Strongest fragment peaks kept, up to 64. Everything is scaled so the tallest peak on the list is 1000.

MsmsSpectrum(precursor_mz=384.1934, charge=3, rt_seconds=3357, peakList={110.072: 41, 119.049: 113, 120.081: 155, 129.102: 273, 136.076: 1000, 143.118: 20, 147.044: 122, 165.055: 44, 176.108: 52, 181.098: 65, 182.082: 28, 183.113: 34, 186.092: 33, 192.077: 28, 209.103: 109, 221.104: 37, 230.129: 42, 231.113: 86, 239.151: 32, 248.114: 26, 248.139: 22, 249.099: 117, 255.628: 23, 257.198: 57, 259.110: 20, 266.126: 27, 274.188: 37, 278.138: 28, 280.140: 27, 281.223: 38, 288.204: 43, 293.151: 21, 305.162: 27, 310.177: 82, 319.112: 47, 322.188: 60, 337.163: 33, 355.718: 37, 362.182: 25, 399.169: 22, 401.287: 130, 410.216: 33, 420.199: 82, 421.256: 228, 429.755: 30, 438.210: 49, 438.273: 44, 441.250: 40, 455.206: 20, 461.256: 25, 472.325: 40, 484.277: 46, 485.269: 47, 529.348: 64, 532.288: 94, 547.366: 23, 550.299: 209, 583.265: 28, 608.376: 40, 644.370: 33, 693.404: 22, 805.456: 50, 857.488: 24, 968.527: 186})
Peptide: AHAGTYEVRF (prob. 0.99)
PTMs: none; Chemical formula: C52H75N15O15; Calculated mass: 1149.5567 Da; Error: +1.4 ppm; Bonds covered: 7 of 9; From protein: Translocon-associated protein subunit delta (SSR4, P51571); Species: Homo sapiens; Stretches of unproven order: A1-H2, R9-F10
Peak annotations: imm(H) = 110.072 | imm(F) = 120.081 | imm(Y) = 136.076 | b(2) = 209.103 | internal HAG = 266.126 | b(3) = 280.140 | y(2)-NH3 = 305.162 | y(2) = 322.188 | b(4) = 337.163 | a(5) = 410.216 | b(5)-H2O = 420.199 | y(3) = 421.256 | b(5) = 438.210 | y(4)-H2O = 532.288 | y(4) = 550.299 | b(6)-H2O = 583.265

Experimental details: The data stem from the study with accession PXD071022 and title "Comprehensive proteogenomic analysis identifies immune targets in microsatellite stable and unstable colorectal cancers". Organism(s): Homo sapiens. Recorded for this sample: material: primary tumor tissue (colon); clinical group: colorectal adenocarcinoma; extract: HLA class I peptides (W6/32 immunoprecipitation). Keep in mind that nobody digested this sample with a protease before measuring it. Recorded on Orbitrap Ascend.